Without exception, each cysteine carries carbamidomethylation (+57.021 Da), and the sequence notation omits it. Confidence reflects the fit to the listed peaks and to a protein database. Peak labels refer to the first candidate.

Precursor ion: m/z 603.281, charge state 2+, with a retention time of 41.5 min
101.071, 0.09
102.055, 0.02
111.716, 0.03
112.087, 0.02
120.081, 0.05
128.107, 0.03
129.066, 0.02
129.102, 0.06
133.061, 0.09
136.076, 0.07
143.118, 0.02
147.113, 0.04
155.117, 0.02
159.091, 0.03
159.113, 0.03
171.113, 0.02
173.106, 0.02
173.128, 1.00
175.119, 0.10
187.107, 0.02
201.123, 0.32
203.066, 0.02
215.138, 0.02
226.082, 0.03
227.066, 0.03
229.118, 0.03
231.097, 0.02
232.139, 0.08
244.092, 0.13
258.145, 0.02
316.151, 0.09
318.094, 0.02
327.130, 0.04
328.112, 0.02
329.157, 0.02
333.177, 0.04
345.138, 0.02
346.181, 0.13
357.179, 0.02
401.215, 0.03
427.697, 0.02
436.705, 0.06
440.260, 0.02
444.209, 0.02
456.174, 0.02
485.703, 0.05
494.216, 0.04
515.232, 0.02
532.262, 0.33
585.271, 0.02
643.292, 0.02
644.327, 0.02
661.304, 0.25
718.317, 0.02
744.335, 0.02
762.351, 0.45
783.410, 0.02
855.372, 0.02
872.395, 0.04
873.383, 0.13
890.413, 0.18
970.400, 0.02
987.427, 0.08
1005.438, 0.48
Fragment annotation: {"175.12": "y1 +R", "232.14": "y2 +G", "346.18": "y3 +N", "532.26": "y4 +W", "661.30": "y5 +E", "762.35": "y6 +T", "890.41": "y7 +Q", "1005.44": "y8 +D", "201.12": "b2 +SL", "316.15": "b3 +D", "444.21": "b4 +Q", "329.16": "y3-NH3", "515.23": "y4-NH3", "643.29": "y5-H2O", "744.34": "y6-H2O", "872.40": "y7-H2O", "873.38": "y7-NH3", "436.71": "y7-H2O²⁺", "987.43": "y8-H2O", "494.22": "y8-H2O²⁺", "173.13": "a2", "229.12": "internal LD", "231.10": "internal TE", "244.09": "internal DQ", "327.13": "internal DQT-H2O", "345.14": "internal DQT", "357.18": "internal LDQ", "101.07": "immonium Q", "102.06": "immonium E", "112.09": "immonium R-NH3", "159.09": "immonium W"}
Ranking:
  SLDQTEWNGR [99%]
Modifications: none; Monoisotopic mass: 1204.5473 Da; Share of listed intensity explained: 82%; Cleavages seen: 8 of 9; Precursor neutral mass: 1204.547 Da; Order taken from the database: S1-L2

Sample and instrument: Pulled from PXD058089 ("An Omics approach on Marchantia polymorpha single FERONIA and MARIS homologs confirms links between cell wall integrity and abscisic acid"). The sample is from Marchantia polymorpha. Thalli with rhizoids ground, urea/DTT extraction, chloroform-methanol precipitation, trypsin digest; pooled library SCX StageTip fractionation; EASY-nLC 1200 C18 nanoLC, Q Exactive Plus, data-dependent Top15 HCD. Sample conditions: run type: fraction series; material: thallus with rhizoids; pooled conditions: Tak-1, Tak-2, Mpfer-1, Mpmri-1; extract: strong cation exchange fractionation; fraction: SCX fraction 5. Digestion: trypsin. The mass spectrometer used was Q Exactive Plus, with HCD as the fragmentation method.